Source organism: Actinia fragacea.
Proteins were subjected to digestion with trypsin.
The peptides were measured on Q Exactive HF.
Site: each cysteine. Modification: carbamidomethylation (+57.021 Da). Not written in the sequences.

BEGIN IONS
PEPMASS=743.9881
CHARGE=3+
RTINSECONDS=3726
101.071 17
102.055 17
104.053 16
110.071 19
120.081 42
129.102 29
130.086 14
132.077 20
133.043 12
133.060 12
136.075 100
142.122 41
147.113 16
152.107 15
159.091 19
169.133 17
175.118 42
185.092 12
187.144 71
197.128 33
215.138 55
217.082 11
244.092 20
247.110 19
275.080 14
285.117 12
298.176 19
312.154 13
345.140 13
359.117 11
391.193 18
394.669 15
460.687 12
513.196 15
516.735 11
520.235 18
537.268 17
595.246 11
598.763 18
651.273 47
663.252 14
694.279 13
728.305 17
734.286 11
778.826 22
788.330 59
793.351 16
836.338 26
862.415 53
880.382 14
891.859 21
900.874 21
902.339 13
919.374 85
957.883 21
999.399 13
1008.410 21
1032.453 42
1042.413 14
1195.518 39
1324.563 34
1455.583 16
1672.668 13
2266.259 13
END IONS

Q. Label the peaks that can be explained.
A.
| m/z | ion |
|---|---|
| 101.07 | Q immonium |
| 102.06 | E immonium |
| 104.05 | M immonium |
| 110.07 | H immonium |
| 136.08 | Y immonium |
| 175.12 | y1 |
| 187.14 | a2 |
| 197.13 | b2-H2O |
| 215.14 | b2 |
| 217.08 | internal-TD |
| 244.09 | internal-DQ |
| 298.18 | b3-H2O |
| 345.14 | internal-TDQ |
| 359.12 | internal-DQD |
| 391.19 | y3 |
| 394.67 | y6²⁺ |
| 516.74 | y8²⁺ |
| 520.24 | y4 |
| 651.27 | y5 |
| 728.31 | y11²⁺ |
| 778.83 | y12²⁺ |
| 788.33 | y6 |
| 836.34 | y13²⁺ |
| 891.86 | y14-NH3²⁺ |
| 902.34 | y7-NH3 |
| 919.37 | y7 |
| 957.88 | y15²⁺ |
| 999.40 | y16-H2O²⁺ |
| 1008.41 | y16²⁺ |
| 1032.45 | y8 |
| 1195.52 | y9 |
| 1324.56 | y10 |
| 1455.58 | y11 |

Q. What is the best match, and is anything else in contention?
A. LTTDQDTMEYIMHMETDR [very strong, 99%]

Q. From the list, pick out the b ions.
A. b2.

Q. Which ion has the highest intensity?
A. The identity of the m/z 136.075 peak is Y immonium: the immonium ion of tyrosine.